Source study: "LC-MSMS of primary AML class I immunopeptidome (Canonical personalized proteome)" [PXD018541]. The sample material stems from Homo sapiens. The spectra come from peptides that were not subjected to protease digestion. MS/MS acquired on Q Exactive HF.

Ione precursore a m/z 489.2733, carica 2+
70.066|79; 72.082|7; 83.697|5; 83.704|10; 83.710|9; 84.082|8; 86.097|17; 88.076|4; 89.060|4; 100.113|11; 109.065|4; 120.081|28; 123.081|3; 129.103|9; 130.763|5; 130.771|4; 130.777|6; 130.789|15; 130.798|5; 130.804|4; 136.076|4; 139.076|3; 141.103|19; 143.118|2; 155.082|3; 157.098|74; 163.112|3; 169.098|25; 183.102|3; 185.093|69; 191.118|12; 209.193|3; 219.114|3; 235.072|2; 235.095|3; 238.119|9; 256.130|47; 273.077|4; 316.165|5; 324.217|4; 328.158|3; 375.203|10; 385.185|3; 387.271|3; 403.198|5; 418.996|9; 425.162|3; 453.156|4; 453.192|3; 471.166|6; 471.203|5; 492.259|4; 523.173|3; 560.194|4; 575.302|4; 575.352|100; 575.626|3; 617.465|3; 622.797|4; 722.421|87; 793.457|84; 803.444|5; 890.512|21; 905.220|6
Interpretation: SPAFSTRVL
Certainty: 0.99
Alternative assignments: none found
Chemical formula: C44H72N12O13; Protein's organism: Homo sapiens; Precursor neutral mass: 976.532 Da
Identified fragments:
70.066|79 = immonium P; 72.082|7 = immonium V; 83.697|5 = unassigned; 83.704|10 = unassigned; 83.710|9 = unassigned; 84.082|8 = unassigned; 86.097|17 = immonium L/I; 88.076|4 = unassigned; 89.060|4 = unassigned; 100.113|11 = unassigned; 109.065|4 = unassigned; 120.081|28 = immonium F; 123.081|3 = unassigned; 129.103|9 = unassigned; 130.763|5 = unassigned; 130.771|4 = unassigned; 130.777|6 = unassigned; 130.789|15 = unassigned; 130.798|5 = unassigned; 130.804|4 = unassigned; 136.076|4 = unassigned; 139.076|3 = unassigned; 141.103|19 = internal PA-CO; 143.118|2 = unassigned; 155.082|3 = unassigned; 157.098|74 = a2; 163.112|3 = unassigned; 169.098|25 = internal PA; 183.102|3 = unassigned; 185.093|69 = b2; 191.118|12 = internal AF-CO; 209.193|3 = unassigned; 219.114|3 = internal AF; 235.072|2 = unassigned; 235.095|3 = unassigned; 238.119|9 = b3-H2O; 256.130|47 = b3; 273.077|4 = unassigned; 316.165|5 = internal PAF; 324.217|4 = unassigned; 328.158|3 = unassigned; 375.203|10 = a4; 385.185|3 = b4-H2O; 387.271|3 = y3; 403.198|5 = b4; 418.996|9 = unassigned; 425.162|3 = unassigned; 453.156|4 = unassigned; 453.192|3 = unassigned; 471.166|6 = unassigned; 471.203|5 = unassigned; 492.259|4 = internal FSTR; 523.173|3 = unassigned; 560.194|4 = unassigned; 575.302|4 = unassigned; 575.352|100 = y5; 575.626|3 = unassigned; 617.465|3 = unassigned; 622.797|4 = unassigned; 722.421|87 = y6; 793.457|84 = y7; 803.444|5 = unassigned; 890.512|21 = y8; 905.220|6 = unassigned